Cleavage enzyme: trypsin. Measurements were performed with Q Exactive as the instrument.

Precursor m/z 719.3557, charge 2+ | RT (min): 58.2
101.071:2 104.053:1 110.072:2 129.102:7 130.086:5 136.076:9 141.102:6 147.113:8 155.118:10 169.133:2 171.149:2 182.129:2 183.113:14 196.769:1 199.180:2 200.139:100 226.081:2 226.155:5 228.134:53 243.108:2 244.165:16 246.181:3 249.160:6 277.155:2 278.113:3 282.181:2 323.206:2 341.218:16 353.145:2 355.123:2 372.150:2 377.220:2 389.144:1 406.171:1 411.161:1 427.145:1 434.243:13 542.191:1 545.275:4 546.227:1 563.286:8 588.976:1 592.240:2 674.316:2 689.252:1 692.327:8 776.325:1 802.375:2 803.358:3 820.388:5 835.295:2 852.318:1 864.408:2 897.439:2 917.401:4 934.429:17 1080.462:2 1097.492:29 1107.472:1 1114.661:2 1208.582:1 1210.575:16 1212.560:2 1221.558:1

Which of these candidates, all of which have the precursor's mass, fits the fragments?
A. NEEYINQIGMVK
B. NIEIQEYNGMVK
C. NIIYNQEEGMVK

C, namely NIIYNQEEGMVK.

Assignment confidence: near certain, 99%
Peak annotations:
- 101.071: imm. Q
- 104.053: imm. M
- 129.102: y1-H2O
- 130.086: y1-NH3
- 136.076: imm. Y
- 147.113: y1
- 200.139: a2
- 228.134: b2
- 243.108: int. NQ
- 246.181: y2
- 249.160: int. IY-CO
- 277.155: int. IY
- 278.113: int. YN
- 323.206: b3-H2O
- 341.218: b3
- 372.150: int. NQE
- 377.220: y3
- 406.171: int. YNQ
- 434.243: y4
- 545.275: y5-H2O
- 563.286: y5
- 674.316: y6-H2O
- 692.327: y6
- 802.375: y7-H2O
- 803.358: y7-NH3
- 820.388: y7
- 917.401: y8-NH3
- 934.429: y8
- 1080.462: y9-NH3
- 1097.492: y9
- 1210.575: y10